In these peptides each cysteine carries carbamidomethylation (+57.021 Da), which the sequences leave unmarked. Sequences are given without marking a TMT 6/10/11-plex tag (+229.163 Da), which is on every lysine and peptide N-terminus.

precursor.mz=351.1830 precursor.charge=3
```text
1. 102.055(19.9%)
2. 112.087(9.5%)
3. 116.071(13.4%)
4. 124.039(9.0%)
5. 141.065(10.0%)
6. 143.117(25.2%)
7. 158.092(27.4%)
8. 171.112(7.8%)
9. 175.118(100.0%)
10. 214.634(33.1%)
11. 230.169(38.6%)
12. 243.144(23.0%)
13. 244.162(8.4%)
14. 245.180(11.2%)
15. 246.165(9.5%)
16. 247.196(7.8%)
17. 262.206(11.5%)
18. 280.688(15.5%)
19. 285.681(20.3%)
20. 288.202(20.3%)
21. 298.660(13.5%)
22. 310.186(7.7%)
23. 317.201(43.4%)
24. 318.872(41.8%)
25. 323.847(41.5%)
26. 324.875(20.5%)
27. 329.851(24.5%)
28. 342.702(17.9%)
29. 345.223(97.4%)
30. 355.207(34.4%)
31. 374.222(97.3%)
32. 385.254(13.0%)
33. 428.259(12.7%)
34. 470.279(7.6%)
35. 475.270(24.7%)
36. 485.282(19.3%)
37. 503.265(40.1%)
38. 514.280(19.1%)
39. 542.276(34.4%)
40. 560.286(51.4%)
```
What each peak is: 102.055 = immonium E, 112.087 = immonium R-17, 143.117 = int GI-28, 158.092 = y1-17, 171.112 = int GI, 175.118 = y1, 230.169 = whole tag, 288.202 = y2, 317.201 = b1, 329.851 = prec-64^3, 345.223 = y3, 374.222 = b2, 428.259 = y4-64, 475.270 = a3, 485.282 = y5-64, 503.265 = b3, 542.276 = b4-18, 560.286 = b4
Sequence: SGEGM(ox)GIR, probability 0.99
Monoisotopic mass: 1050.5331 Da | Share of listed intensity explained: 64% | Order taken from the database: none

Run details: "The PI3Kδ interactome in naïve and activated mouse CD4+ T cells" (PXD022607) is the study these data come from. Sample: Mus musculus. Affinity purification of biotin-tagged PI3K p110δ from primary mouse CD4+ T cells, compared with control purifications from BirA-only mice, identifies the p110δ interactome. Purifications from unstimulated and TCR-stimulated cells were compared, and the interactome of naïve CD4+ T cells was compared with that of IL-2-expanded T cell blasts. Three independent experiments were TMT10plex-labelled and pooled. Enzyme: trypsin. Instrument = Q Exactive Plus; fragmentation = HCD.